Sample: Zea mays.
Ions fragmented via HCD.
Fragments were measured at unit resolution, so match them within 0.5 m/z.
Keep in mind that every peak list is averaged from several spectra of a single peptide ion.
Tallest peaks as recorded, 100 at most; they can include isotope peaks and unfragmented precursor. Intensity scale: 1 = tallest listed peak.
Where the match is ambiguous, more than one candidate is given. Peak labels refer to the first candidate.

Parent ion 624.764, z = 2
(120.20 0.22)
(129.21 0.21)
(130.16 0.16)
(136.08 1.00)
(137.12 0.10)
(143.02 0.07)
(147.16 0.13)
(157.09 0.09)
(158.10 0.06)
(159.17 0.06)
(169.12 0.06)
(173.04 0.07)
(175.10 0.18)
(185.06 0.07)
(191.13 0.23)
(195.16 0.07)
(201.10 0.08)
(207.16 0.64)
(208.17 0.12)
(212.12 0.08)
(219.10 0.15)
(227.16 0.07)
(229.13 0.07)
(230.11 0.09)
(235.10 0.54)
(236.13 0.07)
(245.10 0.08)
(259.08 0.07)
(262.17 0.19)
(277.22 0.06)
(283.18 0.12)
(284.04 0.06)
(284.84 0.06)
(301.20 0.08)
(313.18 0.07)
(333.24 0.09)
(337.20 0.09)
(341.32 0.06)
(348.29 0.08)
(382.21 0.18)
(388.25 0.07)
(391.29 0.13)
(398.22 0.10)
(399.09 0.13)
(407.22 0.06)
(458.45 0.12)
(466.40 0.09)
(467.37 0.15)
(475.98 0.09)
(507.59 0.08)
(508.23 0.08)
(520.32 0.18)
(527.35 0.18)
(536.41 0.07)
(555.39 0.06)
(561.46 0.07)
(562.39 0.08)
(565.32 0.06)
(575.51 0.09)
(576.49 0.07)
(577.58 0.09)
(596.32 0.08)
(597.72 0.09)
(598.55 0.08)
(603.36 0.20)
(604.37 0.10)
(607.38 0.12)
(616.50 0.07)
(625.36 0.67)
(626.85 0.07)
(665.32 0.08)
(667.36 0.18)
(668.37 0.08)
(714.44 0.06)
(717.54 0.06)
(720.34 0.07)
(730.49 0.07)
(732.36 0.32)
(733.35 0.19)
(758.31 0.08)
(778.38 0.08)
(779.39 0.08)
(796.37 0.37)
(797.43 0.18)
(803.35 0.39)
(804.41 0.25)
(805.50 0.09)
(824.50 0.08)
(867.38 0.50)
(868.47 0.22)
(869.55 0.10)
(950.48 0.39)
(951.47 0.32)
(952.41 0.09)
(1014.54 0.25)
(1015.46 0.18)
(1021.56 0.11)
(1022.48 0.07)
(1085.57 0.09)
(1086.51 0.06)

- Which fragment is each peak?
  F immonium = 120.20 | y1-H2O = 157.09 | y1 = 175.10 | a2 = 207.16 | b2 = 235.10 | y2-NH3 = 245.10 | y2 = 262.17 | b3 = 382.21 | y3 = 391.29 | y4 = 520.32 | y5 = 667.36 | y5 13C = 668.37 | y6-H2O = 778.38 | y6 = 796.37 | y6 13C = 797.43 | y7 = 867.38 | y7 13C = 868.47 | y8 = 1014.54 | y8 13C = 1015.46 | y9 = 1085.57 | y9 13C = 1086.51

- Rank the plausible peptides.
  YAFAEM[Oxidation]EESR - confident, 99%

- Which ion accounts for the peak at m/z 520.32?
  The signal at m/z 520.32 is annotated y4: the last 4 residues (EESR), charge 1+.